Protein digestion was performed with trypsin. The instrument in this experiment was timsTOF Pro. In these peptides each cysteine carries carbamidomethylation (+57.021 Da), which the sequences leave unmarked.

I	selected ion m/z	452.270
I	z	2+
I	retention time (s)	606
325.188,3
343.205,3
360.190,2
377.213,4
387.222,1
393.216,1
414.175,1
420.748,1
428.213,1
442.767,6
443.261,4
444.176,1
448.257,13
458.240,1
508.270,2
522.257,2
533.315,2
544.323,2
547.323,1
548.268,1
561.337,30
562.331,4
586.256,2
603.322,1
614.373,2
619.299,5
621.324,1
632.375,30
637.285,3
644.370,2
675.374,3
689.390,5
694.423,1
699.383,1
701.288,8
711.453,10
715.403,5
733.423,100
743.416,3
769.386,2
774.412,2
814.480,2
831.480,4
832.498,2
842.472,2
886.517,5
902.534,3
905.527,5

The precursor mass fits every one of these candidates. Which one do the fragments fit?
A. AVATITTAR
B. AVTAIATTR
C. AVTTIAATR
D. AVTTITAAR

Select B (AVTAIATTR).

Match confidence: 99%
Interpreted peaks: 377.213 -> y3+; 448.257 -> y4+; 561.337 -> y5+; 632.375 -> y6+; 733.423 -> y7+; 832.498 -> y8+; 360.190 -> y3-NH3+; 614.373 -> y6-H2O+; 715.403 -> y7-H2O+; 814.480 -> y8-H2O+; 325.188 -> b4-H2O+; 443.261 -> parent-H2O++; 387.222 -> IATT internal